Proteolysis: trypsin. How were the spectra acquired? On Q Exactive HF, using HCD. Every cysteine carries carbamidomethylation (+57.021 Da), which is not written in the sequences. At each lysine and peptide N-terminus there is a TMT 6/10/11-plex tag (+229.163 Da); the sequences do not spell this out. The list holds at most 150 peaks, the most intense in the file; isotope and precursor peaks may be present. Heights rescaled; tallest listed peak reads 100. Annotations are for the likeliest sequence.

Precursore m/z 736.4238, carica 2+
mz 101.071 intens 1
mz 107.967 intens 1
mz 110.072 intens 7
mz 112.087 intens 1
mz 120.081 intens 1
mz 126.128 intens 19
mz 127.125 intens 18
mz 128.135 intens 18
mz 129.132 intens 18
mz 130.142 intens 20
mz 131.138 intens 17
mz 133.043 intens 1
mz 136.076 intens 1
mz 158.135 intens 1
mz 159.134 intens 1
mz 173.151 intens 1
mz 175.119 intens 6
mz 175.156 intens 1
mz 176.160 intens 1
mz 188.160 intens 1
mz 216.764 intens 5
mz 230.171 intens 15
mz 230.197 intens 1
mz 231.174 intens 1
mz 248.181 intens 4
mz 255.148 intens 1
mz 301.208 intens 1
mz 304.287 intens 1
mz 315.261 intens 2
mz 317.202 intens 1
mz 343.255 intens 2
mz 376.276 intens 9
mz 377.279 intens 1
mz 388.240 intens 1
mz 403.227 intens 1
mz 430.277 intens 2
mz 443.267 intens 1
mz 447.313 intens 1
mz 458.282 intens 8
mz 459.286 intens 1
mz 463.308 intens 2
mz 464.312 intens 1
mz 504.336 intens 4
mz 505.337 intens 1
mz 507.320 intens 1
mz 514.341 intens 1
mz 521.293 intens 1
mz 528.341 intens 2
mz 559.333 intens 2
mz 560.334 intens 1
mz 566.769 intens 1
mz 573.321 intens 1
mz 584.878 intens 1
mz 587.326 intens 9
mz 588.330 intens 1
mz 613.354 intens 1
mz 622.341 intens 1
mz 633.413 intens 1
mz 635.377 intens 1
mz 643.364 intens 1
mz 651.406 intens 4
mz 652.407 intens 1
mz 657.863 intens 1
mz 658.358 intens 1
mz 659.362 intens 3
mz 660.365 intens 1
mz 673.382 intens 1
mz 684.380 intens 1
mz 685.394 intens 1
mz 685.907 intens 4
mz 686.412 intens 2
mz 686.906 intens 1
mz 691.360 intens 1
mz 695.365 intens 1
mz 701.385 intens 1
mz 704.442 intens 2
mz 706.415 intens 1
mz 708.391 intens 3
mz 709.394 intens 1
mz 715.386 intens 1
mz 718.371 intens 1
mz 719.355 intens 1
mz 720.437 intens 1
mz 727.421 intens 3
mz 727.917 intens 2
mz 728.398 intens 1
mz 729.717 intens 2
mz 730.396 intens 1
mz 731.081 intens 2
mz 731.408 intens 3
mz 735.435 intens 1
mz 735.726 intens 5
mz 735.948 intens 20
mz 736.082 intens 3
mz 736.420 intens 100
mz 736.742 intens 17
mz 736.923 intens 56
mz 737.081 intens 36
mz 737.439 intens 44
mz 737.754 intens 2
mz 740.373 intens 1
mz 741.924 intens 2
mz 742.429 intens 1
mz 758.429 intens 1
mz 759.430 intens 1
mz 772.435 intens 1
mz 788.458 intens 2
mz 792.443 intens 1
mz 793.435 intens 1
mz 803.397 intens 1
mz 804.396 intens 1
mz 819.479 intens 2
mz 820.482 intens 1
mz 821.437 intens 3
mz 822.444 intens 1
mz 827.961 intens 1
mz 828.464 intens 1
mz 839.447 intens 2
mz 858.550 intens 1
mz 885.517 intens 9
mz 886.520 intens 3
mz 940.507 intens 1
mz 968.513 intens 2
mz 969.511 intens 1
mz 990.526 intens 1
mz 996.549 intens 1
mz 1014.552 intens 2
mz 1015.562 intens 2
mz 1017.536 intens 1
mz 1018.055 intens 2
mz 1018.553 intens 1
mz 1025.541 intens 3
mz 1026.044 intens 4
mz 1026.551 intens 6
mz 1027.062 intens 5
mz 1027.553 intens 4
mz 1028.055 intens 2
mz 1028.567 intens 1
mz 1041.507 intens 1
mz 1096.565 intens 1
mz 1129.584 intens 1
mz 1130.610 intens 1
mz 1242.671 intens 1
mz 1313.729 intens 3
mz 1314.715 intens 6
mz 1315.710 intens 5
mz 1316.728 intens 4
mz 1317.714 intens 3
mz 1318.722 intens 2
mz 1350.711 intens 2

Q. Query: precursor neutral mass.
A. 1470.833 Da, calculated as (m/z − 1.00728) × 2.

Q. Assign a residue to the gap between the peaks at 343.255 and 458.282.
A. With a residue mass of 115.027, aspartate (D) matches the gap of 115.027.

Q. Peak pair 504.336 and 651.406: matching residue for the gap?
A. Gap: 147.070 | Match: phenylalanine (F) | Residue mass: 147.068

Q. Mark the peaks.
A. 110.07 immonium H, 120.08 immonium F, 126.13 reporter, 127.13 reporter, 128.14 reporter, 129.13 reporter, 130.14 reporter, 131.14 reporter, 230.17 cleaved tag, 231.17 cleaved tag isotope, 315.26 a(1), 343.26 b(1), 376.28 y(1), 377.28 y(1) isotope, 443.27 y(6)++, 447.31 y(2), 458.28 b(2), 459.29 b(2) isotope, 504.34 y(3), 505.34 y(3) isotope, 559.33 a(3), 560.33 a(3) isotope, 587.33 b(3), 588.33 b(3) isotope, 651.41 y(4), 652.41 y(4) isotope, 684.38 b(4), 727.42 precursor-H2O++, 727.92 precursor-H2O++ isotope, 736.42 precursor++, 736.92 precursor++ isotope, 788.46 y(5), 821.44 b(5), 822.44 b(5) isotope, 885.52 y(6), 886.52 y(6) isotope, 940.51 a(6), 968.51 b(6), 969.51 b(6) isotope, 996.55 y(7)-H2O, 1014.55 y(7), 1015.56 y(7) isotope, 1096.57 b(8), 1129.58 y(8)

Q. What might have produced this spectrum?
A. LDEPHFGAK
Probability: 99%

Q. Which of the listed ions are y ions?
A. y1, y2, y3, y4, y5, y6, y7 and y8.